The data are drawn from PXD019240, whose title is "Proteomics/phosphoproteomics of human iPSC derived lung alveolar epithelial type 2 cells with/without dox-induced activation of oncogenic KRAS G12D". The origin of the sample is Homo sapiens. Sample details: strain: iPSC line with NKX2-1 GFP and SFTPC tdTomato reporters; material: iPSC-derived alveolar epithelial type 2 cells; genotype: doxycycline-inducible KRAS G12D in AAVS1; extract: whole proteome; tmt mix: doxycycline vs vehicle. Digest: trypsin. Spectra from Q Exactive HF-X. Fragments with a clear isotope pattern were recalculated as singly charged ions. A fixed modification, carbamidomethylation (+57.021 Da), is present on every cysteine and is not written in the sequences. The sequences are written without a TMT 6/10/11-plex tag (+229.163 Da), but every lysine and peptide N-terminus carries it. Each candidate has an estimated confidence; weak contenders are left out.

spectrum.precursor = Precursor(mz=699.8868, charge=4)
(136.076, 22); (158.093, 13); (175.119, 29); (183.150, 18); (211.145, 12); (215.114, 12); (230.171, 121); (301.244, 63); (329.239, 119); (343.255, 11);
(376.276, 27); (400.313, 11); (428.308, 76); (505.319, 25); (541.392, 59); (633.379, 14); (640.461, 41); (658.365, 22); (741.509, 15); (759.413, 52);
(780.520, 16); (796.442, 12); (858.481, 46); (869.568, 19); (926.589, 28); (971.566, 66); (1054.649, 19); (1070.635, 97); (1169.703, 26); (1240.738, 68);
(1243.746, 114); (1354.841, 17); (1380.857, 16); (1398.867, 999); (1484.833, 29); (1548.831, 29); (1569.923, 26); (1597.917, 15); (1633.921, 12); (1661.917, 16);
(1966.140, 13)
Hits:
* IICM[Oxidation]GAKENGLPLEYQEK | fairly confident
Elemental formula: C115[13C]12H209N26[15N]3O36S2; Precursor error: +0.4 ppm; Share of listed intensity explained: 14%; From protein: Gamma-glutamylcyclotransferase (GGCT, O75223); Protein positions: 142-159; Observed mass: 2795.518 Da; Residues the ladder does not order: I2-G10, P12-E14
Matched peaks: imm Y 136.076 | whole tag 230.171 | b1 343.255 | y1 376.276 | y2 505.319 | y3 633.379 | y4 796.442 | b10-64 1484.833 | b10 1548.831 | b11-64 1597.917 | a11 1633.921 | b11 1661.917